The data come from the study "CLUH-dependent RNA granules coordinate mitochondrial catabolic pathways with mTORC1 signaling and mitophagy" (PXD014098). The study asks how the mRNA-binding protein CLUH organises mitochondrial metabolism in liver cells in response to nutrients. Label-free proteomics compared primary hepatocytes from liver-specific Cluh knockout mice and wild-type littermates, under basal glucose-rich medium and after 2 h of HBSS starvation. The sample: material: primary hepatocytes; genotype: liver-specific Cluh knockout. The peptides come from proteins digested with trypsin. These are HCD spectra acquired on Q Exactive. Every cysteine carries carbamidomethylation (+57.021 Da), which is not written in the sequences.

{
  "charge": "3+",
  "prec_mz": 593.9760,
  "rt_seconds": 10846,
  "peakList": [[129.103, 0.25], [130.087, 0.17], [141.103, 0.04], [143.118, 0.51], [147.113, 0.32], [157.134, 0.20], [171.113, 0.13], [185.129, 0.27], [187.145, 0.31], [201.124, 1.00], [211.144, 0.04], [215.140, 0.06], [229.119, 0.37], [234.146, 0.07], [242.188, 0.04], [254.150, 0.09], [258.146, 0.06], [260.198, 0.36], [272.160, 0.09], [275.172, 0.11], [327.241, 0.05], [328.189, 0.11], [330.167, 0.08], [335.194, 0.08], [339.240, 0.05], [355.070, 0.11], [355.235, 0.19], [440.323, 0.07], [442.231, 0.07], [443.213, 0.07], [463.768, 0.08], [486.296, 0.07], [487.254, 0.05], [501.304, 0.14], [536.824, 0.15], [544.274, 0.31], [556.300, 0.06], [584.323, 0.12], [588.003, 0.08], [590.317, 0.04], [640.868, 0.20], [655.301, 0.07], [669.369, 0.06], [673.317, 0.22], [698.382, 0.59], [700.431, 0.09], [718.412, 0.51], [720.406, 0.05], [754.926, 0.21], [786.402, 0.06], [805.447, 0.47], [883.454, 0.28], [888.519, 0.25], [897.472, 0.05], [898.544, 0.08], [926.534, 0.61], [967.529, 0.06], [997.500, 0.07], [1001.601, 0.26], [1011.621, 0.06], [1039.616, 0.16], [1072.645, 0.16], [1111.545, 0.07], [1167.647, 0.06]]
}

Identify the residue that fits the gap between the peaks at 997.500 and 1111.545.
The two peaks differ by 114.045; this matches asparagine (N), residue mass 114.043.

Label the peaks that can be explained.
129.103 y1-H2O+, 130.087 y1-NH3+, 147.113 y1+, 201.124 a2+, 229.119 b2+, 258.146 y2-NH3+, 275.172 y2+, 328.189 b3+, 442.231 y8++, 443.213 b4+, 487.254 y4+, 544.274 y5+, 556.300 b5+, 655.301 y6-H2O+, 673.317 y6+, 786.402 y7+, 883.454 y8+, 897.472 b8+, 997.500 y9+, 1111.545 y10+

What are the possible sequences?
{"DIVDLLNNPLEGPDQK": "very high, 99%"}

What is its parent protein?
Acyl-coenzyme A thioesterase 3 (Acot3, Q9QYR7), residues 302 to 317 (not unique: other genes encoding it, 1).

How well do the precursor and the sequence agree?
By calculation the m/z is 593.9756, which means an error of +0.6 ppm.

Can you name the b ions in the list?
b2, b3, b4, b5 and b8.

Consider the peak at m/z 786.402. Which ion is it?
The peak at m/z 786.402 is the ion y7+, which here means the last 7 residues (LEGPDQK), charge 1+.